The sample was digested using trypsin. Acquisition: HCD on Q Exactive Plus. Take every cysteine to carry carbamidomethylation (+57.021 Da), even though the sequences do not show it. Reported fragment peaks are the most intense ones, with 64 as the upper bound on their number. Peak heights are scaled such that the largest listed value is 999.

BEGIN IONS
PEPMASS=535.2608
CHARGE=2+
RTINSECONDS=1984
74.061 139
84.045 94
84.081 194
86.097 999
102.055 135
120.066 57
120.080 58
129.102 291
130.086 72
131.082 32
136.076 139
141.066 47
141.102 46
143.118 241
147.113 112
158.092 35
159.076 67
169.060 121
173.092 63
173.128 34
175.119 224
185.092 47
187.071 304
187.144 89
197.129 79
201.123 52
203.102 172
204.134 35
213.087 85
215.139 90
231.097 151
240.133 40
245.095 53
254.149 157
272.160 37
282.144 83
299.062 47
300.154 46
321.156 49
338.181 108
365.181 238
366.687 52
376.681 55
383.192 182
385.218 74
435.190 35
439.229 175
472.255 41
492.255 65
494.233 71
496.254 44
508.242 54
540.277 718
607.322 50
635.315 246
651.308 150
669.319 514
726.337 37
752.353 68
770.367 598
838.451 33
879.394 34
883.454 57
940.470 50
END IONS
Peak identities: L/I immonium (86.097), y4 (540.277), y6 (770.367), y5 (669.319), b2 (187.071), y1 (175.119), b4-H2O (383.192), y3 (439.229), internal-TT (203.102), internal-TE (231.097), y5-H2O (651.308), T immonium (74.061), Y immonium (136.076), a1 (102.055), b2-H2O (169.060), y2 (338.181), E-H2O immonium (84.045), internal-LT (215.139), internal-LT-CO (187.144), internal-TE-H2O (213.087), b3-H2O (282.144), internal-LT-H2O (197.129), y6-H2O (752.353), a2 (159.076), y7 (883.454), y6-H2O++ (376.681), y8 (940.470), y2-NH3 (321.156), internal-TT-H2O (185.092), b3 (300.154), a3 (272.160), y1-NH3 (158.092)
Putative peptide: EGLTETTYR
Reliability: 99%
Molecular formula: C45H72N12O18
Intensity explained: 68%
Bond coverage: 8 of 8
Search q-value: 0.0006
Precursor neutral mass: 1068.507 Da